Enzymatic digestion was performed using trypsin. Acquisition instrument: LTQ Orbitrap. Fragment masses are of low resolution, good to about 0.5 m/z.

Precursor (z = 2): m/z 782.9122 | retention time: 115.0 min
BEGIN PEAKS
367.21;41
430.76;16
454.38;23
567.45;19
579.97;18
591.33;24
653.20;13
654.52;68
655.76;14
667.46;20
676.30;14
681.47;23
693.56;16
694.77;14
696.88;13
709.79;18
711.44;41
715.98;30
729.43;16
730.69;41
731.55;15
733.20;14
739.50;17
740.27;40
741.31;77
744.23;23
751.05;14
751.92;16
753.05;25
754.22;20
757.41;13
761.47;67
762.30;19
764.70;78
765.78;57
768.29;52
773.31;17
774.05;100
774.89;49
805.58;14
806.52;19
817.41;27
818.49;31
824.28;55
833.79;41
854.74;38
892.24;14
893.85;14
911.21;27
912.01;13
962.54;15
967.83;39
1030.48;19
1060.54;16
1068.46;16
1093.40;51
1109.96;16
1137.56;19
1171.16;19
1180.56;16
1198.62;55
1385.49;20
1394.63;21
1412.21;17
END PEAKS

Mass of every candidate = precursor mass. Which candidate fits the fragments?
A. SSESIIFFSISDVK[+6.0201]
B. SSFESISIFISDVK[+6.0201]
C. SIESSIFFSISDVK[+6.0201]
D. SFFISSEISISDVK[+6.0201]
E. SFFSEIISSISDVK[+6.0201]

Best fit: E
b and y ions matched in the spectrum: 9 for A, 6 for B, 9 for C, 8 for D and 13 for E.

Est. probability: 0.99
Explained peaks:
m/z 774.05: prec-H2O(2+)
m/z 741.31: y7
m/z 654.52: y6
m/z 1198.62: b11
m/z 824.28: b7
m/z 367.21: y3
m/z 711.44: b6
m/z 967.83: y9
m/z 854.74: y8
m/z 454.38: y4
m/z 1394.63: b13-H2O
m/z 567.45: y5
m/z 806.52: b7-H2O
m/z 739.50: y13(2+)
m/z 1180.56: b11-H2O